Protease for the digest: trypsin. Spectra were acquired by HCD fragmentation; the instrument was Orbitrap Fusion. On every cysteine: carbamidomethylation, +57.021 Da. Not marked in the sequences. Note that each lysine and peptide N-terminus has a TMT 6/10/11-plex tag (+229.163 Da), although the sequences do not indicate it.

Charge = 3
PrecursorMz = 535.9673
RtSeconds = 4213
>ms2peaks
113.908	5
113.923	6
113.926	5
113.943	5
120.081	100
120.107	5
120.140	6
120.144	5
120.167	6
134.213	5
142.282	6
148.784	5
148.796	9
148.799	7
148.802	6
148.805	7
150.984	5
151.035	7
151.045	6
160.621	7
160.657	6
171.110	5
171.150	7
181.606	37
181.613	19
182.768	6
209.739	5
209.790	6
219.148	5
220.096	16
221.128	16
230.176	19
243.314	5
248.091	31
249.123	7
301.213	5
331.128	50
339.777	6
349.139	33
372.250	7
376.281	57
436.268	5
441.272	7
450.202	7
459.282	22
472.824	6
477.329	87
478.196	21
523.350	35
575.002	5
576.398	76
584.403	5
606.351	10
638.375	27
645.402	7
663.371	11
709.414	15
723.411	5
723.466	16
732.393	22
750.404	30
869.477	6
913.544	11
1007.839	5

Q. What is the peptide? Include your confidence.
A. AASFGSFADFK, 0.99

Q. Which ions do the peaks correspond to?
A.
y1 376.281
y2 523.350
y3 638.375
y4 709.414
b1 301.213
b2 372.250
b3 459.282
b4 606.351
b5 663.371
b6 750.404
b3-H2O 441.272
b6-H2O 732.393
imm. F 120.081

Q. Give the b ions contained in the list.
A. b1, b2, b3, b4, b5 and b6.

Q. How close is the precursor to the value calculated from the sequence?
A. Theoretical m/z 535.9608; mass error +12.2 ppm.